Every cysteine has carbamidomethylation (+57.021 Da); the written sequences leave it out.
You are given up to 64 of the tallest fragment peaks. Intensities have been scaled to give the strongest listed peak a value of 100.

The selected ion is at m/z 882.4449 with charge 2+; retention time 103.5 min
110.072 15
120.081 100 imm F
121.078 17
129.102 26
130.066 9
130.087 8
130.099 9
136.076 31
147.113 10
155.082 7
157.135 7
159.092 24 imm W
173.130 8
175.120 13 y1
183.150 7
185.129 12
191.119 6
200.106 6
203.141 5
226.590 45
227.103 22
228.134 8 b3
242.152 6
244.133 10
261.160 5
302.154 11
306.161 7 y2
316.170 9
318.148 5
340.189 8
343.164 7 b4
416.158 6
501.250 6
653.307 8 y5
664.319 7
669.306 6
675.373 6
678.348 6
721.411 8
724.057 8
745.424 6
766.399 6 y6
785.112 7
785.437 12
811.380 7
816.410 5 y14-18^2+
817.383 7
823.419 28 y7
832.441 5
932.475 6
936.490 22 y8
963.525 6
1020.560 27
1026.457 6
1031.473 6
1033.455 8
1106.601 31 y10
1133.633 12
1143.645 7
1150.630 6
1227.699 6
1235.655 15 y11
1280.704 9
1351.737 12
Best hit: GGLDWEGLLGLFAEMR
P(correct): 0.99
Modified residues: none
Theoretical neutral mass: 1762.8712 Da
Precursor error: +2.3 ppm
Matched intensity: 35%
Order not shown by the fragments: G1-L3, G7-L8, F12-E14

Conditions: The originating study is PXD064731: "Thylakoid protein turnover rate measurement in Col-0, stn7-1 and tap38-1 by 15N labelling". The biological material was derived from Arabidopsis thaliana. Sample details: strain: Col-0; genotype: wild type; treatment: 15N metabolic labelling. For digestion, trypsin was used. The instrument was Orbitrap Exploris 240, and the fragmentation method was HCD.